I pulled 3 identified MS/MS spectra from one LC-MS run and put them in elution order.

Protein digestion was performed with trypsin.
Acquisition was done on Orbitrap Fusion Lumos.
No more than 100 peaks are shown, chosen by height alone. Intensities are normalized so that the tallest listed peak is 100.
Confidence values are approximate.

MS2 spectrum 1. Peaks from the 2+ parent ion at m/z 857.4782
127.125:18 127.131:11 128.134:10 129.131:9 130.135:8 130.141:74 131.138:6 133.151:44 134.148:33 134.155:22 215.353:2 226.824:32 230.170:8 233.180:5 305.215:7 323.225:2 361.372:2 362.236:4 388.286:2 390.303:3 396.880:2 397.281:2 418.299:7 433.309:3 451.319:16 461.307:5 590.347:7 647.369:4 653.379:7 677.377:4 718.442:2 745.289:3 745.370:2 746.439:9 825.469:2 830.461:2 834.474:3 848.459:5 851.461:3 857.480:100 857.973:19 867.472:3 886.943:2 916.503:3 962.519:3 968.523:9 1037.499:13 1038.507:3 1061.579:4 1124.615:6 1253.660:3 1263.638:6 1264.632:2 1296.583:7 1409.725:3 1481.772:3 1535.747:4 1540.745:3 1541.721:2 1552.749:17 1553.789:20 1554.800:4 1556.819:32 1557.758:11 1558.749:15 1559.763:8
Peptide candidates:
- (+304.21)-GVEGVTS(+27.99)VSDK(+304.21) [85%]
PTMs: a TMTpro tag on the N-terminus, formylation on S7 and a TMTpro tag on K11
Explained intensity: 63%
Cleavages seen: 9 of 10
Neutral mass: 1712.942 Da
Explained peaks: 127.13 is reporter ion; 127.13 is reporter ion; 128.13 is reporter ion; 129.13 is reporter ion; 130.14 is reporter ion; 130.14 is reporter ion; 131.14 is reporter ion; 133.15 is reporter ion; 134.15 is reporter ion; 134.16 is reporter ion; 305.22 is intact tag; 362.24 is b1; 433.31 is a2; 451.32 is y1; 461.31 is b2; 590.35 is b3; 647.37 is b4; 653.38 is y3; 718.44 is a5; 746.44 is b5; 857.48 is precursor^2+; 867.47 is y5; 962.52 is b7; 968.52 is y6; 1061.58 is b8; 1124.62 is y8; 1253.66 is y9; 1263.64 is b10; 1264.63 is b10 M+1

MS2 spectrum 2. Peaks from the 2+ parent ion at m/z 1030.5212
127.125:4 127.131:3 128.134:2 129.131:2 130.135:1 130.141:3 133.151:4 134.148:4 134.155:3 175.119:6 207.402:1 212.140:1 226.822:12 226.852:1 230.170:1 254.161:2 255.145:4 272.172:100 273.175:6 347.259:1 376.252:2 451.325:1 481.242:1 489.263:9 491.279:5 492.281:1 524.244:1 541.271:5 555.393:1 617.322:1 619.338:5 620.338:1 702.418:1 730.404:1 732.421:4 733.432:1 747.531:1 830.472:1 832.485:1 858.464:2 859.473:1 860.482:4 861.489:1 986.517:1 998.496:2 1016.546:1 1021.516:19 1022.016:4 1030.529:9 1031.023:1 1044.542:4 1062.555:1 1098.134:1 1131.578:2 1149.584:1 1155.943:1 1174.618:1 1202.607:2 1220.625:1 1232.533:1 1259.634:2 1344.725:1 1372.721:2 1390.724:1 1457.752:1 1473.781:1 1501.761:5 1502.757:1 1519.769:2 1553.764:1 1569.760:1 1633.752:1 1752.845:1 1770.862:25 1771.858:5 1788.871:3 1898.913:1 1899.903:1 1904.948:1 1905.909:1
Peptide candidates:
- (+304.21)-ADQIQW(+15.99)SAGIEPGDPR [90%]
PTMs: a TMTpro tag on the N-terminus and oxidation on W6
Explained intensity: 84%
Cleavages seen: 12 of 15
Neutral mass: 2059.028 Da
Explained peaks: 127.13 is reporter ion; 127.13 is reporter ion; 128.13 is reporter ion; 129.13 is reporter ion; 130.14 is reporter ion; 130.14 is reporter ion; 133.15 is reporter ion; 134.15 is reporter ion; 134.16 is reporter ion; 175.12 is y1; 254.16 is y2-H2O; 255.15 is y2-NH3; 272.17 is y2; 273.18 is y2 M+1; 376.25 is b1; 491.28 is b2; 492.28 is b2 M+1; 524.24 is y5-NH3; 541.27 is y5; 619.34 is b3; 620.34 is b3 M+1; 732.42 is b4; 832.49 is a5; 860.48 is b5; 861.49 is b5 M+1; 998.50 is y10; 1021.52 is precursor-H2O^2+; 1022.02 is precursor-H2O^2+ M+1; 1030.53 is precursor^2+; 1031.02 is precursor^2+ M+1; 1044.54 is b6-H2O; 1062.56 is b6; 1131.58 is b7-H2O; 1149.58 is b7; 1202.61 is b8-H2O; 1220.63 is b8; 1259.63 is b9-H2O; 1372.72 is b10-H2O; 1390.72 is b10; 1501.76 is b11-H2O; 1502.76 is b11-H2O M+1; 1519.77 is b11; 1569.76 is y14; 1770.86 is b14-H2O; 1771.86 is b14-H2O M+1; 1788.87 is b14

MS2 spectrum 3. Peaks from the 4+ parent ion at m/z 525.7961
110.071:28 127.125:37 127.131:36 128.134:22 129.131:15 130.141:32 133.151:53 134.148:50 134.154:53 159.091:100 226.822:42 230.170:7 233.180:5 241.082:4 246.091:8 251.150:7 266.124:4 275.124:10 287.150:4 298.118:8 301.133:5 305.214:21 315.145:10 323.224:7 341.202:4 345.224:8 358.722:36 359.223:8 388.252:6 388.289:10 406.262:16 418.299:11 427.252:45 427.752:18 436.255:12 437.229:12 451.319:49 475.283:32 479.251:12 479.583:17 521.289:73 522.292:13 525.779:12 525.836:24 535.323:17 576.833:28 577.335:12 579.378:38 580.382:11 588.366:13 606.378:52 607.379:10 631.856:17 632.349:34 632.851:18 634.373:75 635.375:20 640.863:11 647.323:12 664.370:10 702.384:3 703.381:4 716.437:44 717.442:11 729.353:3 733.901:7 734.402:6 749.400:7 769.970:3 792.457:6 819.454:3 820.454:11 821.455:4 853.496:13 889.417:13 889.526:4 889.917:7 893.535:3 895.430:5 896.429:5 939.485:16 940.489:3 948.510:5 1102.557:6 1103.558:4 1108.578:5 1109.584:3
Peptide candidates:
- (+304.21)-TS(+27.99)IWQWIHHQK(+304.21) [85%]
PTMs: a TMTpro tag on the N-terminus, formylation on S2 and a TMTpro tag on K11
Explained intensity: 77%
Cleavages seen: 9 of 10
Neutral mass: 2099.155 Da
Explained peaks: 110.07 is immonium H; 127.13 is reporter ion; 127.13 is reporter ion; 128.13 is reporter ion; 129.13 is reporter ion; 130.14 is reporter ion; 133.15 is reporter ion; 134.15 is reporter ion; 134.15 is reporter ion; 159.09 is immonium W; 251.15 is internal IH; 266.12 is internal HQ; 275.12 is internal HH; 287.15 is internal WQ-CO; 305.21 is intact tag; 315.15 is internal WQ; 358.72 is y3^2+; 359.22 is y3^2+ M+1; 406.26 is b1; 427.25 is y4^2+; 427.75 is y4^2+ M+1; 437.23 is internal WIH; 451.32 is y1; 475.28 is y5-NH3^2+; 521.29 is b2; 522.29 is b2 M+1; 576.83 is y6^2+; 577.34 is y6^2+ M+1; 579.38 is y2; 580.38 is y2 M+1; 606.38 is a3; 607.38 is a3 M+1; 632.35 is y7-NH3^2+; 632.85 is y7-NH3^2+ M+1; 634.37 is b3; 635.38 is b3 M+1; 640.86 is y7^2+; 716.44 is y3; 717.44 is y3 M+1; 733.90 is y8^2+; 734.40 is y8^2+ M+1; 792.46 is a4; 820.45 is b4; 821.46 is b4 M+1; 853.50 is y4; 948.51 is b5